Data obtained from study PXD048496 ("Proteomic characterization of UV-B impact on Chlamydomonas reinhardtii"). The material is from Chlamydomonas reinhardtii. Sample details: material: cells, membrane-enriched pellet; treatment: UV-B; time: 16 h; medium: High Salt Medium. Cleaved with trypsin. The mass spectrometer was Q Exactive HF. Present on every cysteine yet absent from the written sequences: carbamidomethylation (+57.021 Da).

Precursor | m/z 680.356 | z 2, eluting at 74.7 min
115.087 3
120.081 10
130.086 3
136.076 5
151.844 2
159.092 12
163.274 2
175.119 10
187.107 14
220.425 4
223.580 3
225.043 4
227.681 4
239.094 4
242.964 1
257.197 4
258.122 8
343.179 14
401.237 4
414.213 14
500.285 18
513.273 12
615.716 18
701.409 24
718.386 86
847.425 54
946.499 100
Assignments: y8 946.499; y6 718.386; y7 847.425; y4 500.285; b4 414.213; b3 343.179; b5 513.273; immonium W 159.092; immonium F 120.081; y1 175.119; int. WA 258.122
Candidate: GVWAVEFAPLDR (secure)
Modified residues: none
Share of listed intensity explained: 78%
Source protein: U3 small nucleolar RNA-associated protein 13 C-terminal domain-containing protein (CHLRE_07g344050v5, A0A2K3DKU8)
Position in protein: 628-639
Species: Chlamydomonas reinhardtii
Observed mass: 1358.697 Da
Residues whose order the peaks leave open: G1-W3, F7-A8, P9-D11